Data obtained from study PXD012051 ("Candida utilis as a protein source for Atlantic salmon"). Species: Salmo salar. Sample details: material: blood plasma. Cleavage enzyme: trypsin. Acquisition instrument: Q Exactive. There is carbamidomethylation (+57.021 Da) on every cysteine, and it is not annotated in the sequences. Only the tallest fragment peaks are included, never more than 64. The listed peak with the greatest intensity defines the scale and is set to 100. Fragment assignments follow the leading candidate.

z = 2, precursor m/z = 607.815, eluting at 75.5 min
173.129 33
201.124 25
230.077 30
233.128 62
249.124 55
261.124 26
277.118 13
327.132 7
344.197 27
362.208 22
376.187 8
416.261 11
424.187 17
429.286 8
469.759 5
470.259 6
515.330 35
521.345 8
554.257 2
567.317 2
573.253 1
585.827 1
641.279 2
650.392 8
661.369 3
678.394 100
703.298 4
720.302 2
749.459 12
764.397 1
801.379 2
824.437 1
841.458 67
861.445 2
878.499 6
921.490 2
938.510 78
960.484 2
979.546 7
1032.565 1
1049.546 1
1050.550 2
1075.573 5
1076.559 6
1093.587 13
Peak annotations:
416.261: y3 +QIR
515.330: y4 +V
678.394: y5 +Y
841.458: y6 +Y
938.510: y7 +P
469.759: y7^2+
277.118: b2 +FE
661.369: y5-17
824.437: y6-17
921.490: y7-17
1049.546: y8-18
249.124: a2
233.128: int PY-28
261.124: int PY
327.132: int YY
424.187: int PYY
554.257: int YYVQ
764.397: int PYYVQI
470.259: y7^2+ isotope
1050.550: y8-18 isotope
Possible sequences:
1) FEPYYVQIR - 99%
Modified residues: none
Molecular formula: C59H83N13O15
Share of listed intensity explained: 68%
Bonds covered: 5 of 8
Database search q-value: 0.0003
Observed mass: 1213.615 Da
Order not fixed by the main ion series: F1-E2, Q7-R9